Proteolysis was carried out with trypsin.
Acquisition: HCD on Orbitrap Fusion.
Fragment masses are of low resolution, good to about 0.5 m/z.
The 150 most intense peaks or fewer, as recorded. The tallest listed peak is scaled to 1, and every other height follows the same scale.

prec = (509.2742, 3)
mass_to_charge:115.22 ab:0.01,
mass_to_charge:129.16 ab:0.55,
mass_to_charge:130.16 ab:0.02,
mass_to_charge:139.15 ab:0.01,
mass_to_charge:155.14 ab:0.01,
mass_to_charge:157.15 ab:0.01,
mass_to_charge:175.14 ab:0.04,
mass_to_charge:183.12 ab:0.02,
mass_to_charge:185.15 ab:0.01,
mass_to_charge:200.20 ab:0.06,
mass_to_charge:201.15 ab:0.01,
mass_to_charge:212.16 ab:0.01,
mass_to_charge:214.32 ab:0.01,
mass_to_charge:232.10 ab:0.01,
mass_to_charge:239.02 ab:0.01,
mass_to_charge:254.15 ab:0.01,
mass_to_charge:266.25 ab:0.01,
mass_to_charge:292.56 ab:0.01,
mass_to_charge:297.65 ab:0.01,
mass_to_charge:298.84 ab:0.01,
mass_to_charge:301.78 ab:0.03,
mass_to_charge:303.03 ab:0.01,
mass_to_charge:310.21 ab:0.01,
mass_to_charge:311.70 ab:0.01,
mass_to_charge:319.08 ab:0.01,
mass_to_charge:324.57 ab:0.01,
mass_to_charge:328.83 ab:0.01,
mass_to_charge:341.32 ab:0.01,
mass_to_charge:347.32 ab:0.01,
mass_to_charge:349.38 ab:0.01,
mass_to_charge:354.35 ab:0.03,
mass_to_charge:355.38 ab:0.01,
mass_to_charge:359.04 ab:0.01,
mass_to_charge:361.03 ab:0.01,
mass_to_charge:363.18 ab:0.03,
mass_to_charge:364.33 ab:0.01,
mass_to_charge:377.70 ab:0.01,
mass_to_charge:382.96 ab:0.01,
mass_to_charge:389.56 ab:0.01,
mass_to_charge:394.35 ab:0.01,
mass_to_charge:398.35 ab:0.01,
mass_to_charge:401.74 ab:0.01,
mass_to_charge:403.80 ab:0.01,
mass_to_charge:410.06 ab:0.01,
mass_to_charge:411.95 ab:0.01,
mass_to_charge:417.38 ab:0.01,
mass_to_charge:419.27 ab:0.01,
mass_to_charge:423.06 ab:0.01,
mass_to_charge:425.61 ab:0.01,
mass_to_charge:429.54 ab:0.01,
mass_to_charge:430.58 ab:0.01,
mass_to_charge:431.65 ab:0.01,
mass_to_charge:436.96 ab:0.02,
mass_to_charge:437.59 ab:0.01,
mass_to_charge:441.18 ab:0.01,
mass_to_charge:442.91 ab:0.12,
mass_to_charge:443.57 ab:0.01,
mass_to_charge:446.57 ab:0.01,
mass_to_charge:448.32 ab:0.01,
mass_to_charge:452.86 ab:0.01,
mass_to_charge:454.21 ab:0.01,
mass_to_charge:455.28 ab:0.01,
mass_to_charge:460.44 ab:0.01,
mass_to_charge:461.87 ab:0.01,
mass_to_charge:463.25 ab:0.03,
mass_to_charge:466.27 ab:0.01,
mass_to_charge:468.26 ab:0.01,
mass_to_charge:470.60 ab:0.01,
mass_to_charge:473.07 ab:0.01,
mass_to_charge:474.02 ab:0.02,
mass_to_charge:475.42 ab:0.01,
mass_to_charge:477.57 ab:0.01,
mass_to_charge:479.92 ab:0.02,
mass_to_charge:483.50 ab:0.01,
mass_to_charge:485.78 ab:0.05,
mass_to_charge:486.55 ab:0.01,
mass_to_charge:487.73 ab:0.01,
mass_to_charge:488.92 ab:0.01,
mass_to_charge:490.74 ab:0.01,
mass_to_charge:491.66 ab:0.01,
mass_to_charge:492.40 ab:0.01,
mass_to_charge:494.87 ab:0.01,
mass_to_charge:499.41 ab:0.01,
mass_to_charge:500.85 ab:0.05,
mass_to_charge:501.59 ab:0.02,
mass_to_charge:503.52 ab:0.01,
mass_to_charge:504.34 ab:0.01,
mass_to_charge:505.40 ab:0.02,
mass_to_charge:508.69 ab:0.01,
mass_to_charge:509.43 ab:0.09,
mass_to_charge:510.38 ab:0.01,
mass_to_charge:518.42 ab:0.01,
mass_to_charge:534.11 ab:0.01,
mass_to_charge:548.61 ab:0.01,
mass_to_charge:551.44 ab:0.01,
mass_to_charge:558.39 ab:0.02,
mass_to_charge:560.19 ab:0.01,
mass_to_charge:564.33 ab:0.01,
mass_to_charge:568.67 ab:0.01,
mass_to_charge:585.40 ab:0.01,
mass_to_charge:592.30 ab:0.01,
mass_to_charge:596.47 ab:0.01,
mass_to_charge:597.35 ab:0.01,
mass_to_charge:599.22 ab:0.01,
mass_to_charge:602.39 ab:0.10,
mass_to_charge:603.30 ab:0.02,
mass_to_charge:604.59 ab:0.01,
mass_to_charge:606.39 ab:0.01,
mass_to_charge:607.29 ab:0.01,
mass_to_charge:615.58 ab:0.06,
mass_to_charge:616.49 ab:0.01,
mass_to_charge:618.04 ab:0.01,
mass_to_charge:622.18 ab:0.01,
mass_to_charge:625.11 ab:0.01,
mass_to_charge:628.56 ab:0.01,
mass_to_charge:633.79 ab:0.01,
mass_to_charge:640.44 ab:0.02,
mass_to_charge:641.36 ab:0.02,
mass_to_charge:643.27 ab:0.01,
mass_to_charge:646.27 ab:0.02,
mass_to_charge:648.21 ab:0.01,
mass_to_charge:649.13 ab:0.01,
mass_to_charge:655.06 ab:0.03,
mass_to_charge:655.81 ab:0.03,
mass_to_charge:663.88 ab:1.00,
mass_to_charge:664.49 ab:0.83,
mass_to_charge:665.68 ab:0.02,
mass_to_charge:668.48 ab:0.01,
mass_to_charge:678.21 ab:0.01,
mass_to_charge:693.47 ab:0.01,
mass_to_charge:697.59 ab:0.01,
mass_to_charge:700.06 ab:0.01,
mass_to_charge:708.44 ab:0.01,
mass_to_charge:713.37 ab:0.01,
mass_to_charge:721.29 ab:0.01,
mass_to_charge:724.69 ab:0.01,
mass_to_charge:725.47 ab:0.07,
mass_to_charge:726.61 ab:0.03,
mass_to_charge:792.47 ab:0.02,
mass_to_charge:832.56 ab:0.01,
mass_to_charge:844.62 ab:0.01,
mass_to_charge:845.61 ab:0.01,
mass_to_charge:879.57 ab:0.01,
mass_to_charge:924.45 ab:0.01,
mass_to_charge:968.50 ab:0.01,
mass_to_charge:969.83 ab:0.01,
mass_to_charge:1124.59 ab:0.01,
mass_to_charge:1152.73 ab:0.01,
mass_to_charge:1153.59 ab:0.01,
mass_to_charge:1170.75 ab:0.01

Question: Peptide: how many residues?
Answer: Length: 14 residues.

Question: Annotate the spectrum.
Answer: y(1)+ +R at 175.14, y(6)+ at 602.39, y(6)++ at 301.78, y(9)++ +RLE at 500.85, y(10)++ +D at 558.39, y(11)++ +N at 615.58, y(12)++ +P at 663.88, y(12)+++ at 442.91, y(13)+++ +K at 485.78, b(2)+ +AK at 200.20, b(8)++ at 463.25, y(12)-H2O++ at 655.06, y(6)+ isotope at 603.30

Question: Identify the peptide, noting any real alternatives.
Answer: {"AKPNDRLEPGSSVR": "99%"}

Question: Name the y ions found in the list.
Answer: y1, y6, y9, y10, y11, y12 and y13.